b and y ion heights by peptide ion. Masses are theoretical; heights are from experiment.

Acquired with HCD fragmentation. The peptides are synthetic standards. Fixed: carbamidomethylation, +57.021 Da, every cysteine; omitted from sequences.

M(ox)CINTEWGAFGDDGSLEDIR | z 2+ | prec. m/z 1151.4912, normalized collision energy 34
[288.203]=100 [y2]
[1351.612]=55 [y13]
[789.410]=45 [y7]
[1537.692]=38 [y14]
[1223.554]=30 [y11]
[1076.485]=29 [y10]
[175.119]=25 [y1]
[904.437]=25 [y8]
[1294.591]=18 [y12]
[403.230]=11 [y3]
[1666.734]=8 [y15]
[1881.825]=8 [y17]
[1767.782]=7 [y16]
[1019.464]=6 [y9]
[645.357]=5 [y5]
[532.273]=5 [y4]
[732.389]=5 [y6]

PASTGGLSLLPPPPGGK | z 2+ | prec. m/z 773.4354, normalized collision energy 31
[649.367]=100 [y7]
[455.261]=54 [y5]
[147.113]=36 [y1]
[169.097]=34 [b2]
[784.420]=23 [b9]
[552.314]=22 [y6]
[357.177]=22 [b4]
[962.567]=17 [y10]
[358.208]=16 [y4]
[762.451]=14 [y8]
[1132.672]=9 [y12]
[897.504]=6 [b10]
[256.129]=5 [b3]
[584.304]=5 [b7]
[1091.609]=5 [b12]
[204.134]=3 [y2]
[1189.694]=3 [y13]
[1290.742]=3 [y14]
[595.351]=2 [y13 2+]
[724.909]=2 [y16 2+]
[994.557]=2 [b11]
[438.271]=1 [y9 2+]
[1075.651]=1 [y11]
[1377.774]=1 [y15]
[261.156]=1 [y3]

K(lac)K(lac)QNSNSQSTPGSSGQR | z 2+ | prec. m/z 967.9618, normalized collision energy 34
[688.337]=100 [y7]
[401.239]=45 [b2]
[876.417]=25 [y9]
[1091.508]=23 [y11]
[789.385]=17 [y8]
[1406.625]=16 [y14]
[1534.684]=16 [y15]
[529.298]=16 [b3]
[1004.476]=15 [y10]
[1292.583]=14 [y13]
[591.284]=12 [y6]
[1205.551]=10 [y12]
[643.341]=8 [b4]
[534.263]=7 [y5]

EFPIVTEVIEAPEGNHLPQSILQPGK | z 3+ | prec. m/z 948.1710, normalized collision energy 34
[301.187]=100 [y3]
[967.557]=51 [y9]
[1614.860]=22 [y15]
[277.118]=18 [b2]
[807.934]=17 [y15 2+]
[147.113]=15 [y1]
[374.171]=13 [b3]
[907.973]=13 [y17 2+]
[1129.095]=11 [y21 2+]
[843.452]=10 [y16 2+]
[204.134]=10 [y2]
[964.515]=10 [y18 2+]
[1014.050]=10 [y19 2+]
[429.246]=9 [y4]
[542.330]=9 [y5]
[1080.641]=9 [y10]
[1178.629]=7 [y22 2+]
[1685.897]=6 [y16]
[487.255]=5 [b4]
[586.324]=5 [b5]
[1078.571]=4 [y20 2+]
[484.282]=4 [y9 2+]
[1388.765]=3 [y13]
[938.478]=3 [b17 2+]
[816.414]=2 [b7]
[687.371]=2 [b6]